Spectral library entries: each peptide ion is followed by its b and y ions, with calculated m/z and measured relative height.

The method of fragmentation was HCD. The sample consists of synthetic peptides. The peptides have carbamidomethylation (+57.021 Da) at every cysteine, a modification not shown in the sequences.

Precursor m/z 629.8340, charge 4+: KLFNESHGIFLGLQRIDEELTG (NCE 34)
-----
177.087	1.00 (y(2))
242.186	0.08 (b(2))
290.171	0.03 (y(3))
389.255	0.02 (b(3))
428.719	0.11 (b(7)²⁺)
457.230	0.46 (b(8)²⁺)
486.270	0.02 (b(13)³⁺)
513.772	0.36 (b(9)²⁺)
580.990	0.04 (b(15)³⁺)
587.309	0.42 (y(10)²⁺)
615.820	0.02 (y(11)²⁺)
618.684	0.02 (b(16)³⁺)
632.340	0.04 (b(5))
643.848	0.17 (b(11)²⁺)
657.027	0.10 (b(17)³⁺)
672.362	0.11 (y(12)²⁺)
700.041	0.22 (b(18)³⁺)
719.372	0.04 (b(6))
728.901	0.04 (b(13)²⁺)
743.055	0.28 (b(19)³⁺)
792.930	0.01 (b(14)²⁺)
856.431	0.05 (b(7))
870.981	0.02 (b(15)²⁺)
913.453	0.08 (b(8))
927.523	0.03 (b(16)²⁺)
985.036	0.05 (b(17)²⁺)
1026.537	0.05 (b(9))
1049.558	0.11 (b(18)²⁺)
1114.079	0.40 (b(19)²⁺)
1173.605	0.02 (b(10))
-----

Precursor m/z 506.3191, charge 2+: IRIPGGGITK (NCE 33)
-----
147.113	0.57 (y(1))
248.160	0.84 (y(2))
270.192	0.17 (b(2))
297.690	0.02 (b(6)²⁺)
326.200	0.10 (b(7)²⁺)
361.245	0.03 (y(3))
382.742	0.02 (b(8)²⁺)
383.277	0.12 (b(3))
418.266	0.02 (y(4))
433.266	0.20 (b(9)²⁺)
449.777	0.03 (y(9)²⁺)
475.287	0.03 (y(5))
532.309	0.04 (y(6))
537.351	0.03 (b(5))
594.372	0.08 (b(6))
629.362	0.26 (y(7))
651.394	1.00 (b(7))
742.446	0.12 (y(8))
764.478	0.83 (b(8))
865.525	0.28 (b(9))
-----

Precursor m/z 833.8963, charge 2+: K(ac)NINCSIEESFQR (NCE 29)
-----
175.119	0.15 (y(1))
285.156	1.00 (b(2))
303.178	0.09 (y(2))
398.240	0.48 (b(3))
450.246	0.14 (y(3))
512.283	0.15 (b(4))
537.278	0.35 (y(4))
578.259	0.02 (y(9)²⁺)
666.321	0.26 (y(5))
672.313	0.11 (b(5))
759.345	0.05 (b(6))
795.363	0.49 (y(6))
872.429	0.01 (b(7))
908.447	0.21 (y(7))
995.479	0.49 (y(8))
1155.510	0.47 (y(9))
1269.553	0.94 (y(10))
1382.637	0.43 (y(11))
1496.680	0.12 (y(12))
-----

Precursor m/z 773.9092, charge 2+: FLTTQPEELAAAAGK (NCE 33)
-----
147.113	0.04 (y(1))
204.134	0.16 (y(2))
261.160	0.70 (b(2))
275.171	0.18 (y(3))
346.208	0.23 (y(4))
362.207	0.25 (b(3))
417.246	0.30 (y(5))
463.255	0.03 (b(4))
478.756	0.14 (y(10)²⁺)
488.283	0.23 (y(6))
591.314	0.03 (b(5))
601.367	0.12 (y(7))
730.409	0.09 (y(8))
859.452	0.05 (y(9))
956.505	1.00 (y(10))
1084.563	0.06 (y(11))
1185.611	0.08 (y(12))
1286.659	0.08 (y(13))
-----